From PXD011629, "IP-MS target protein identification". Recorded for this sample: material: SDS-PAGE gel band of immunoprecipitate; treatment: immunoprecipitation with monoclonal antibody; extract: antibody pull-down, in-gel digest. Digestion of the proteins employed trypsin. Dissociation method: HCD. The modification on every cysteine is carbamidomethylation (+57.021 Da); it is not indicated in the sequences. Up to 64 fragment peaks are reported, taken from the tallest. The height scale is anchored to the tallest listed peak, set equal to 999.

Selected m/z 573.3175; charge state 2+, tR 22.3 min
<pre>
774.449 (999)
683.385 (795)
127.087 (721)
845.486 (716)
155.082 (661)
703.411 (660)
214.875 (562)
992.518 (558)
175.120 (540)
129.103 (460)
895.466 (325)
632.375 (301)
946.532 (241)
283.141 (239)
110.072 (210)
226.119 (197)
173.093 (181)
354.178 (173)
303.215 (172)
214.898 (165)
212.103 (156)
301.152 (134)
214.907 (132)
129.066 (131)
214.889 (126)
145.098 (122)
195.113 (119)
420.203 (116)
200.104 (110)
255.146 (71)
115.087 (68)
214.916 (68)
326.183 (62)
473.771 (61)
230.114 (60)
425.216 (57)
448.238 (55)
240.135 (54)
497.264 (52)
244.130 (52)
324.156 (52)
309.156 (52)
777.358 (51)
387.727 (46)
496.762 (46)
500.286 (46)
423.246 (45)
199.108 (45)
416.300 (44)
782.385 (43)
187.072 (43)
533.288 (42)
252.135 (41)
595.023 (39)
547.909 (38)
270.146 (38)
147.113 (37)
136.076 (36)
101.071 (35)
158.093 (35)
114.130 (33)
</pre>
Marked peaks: y1 175.12; y2 303.22; y3 416.30; y5 632.38; y6 703.41; y7 774.45; y7++ 387.73; y8 845.49; y8++ 423.25; y9 946.53; y9++ 473.77; b2 129.07; b3 200.10; b4 301.15; y1-NH3 158.09; y10-H2O++ 500.29; b4-H2O 283.14; b5-H2O 354.18; b6-H2O 425.22; a2 101.07; internal-AT-CO 145.10; internal-AT-H2O 155.08; internal-AT 173.09; internal-GAT-H2O 212.10; internal-ATA-H2O 226.12; internal-GAT 230.11; internal-ATA 244.13
Peptide: AGATAAASEIKR (99%)
Modifications: none; Chemical formula: C47H84N16O17; Error: +0.4 ppm; Bonds covered: 9 of 11; Order not fixed by the main ion series: A1-G2, S8-E9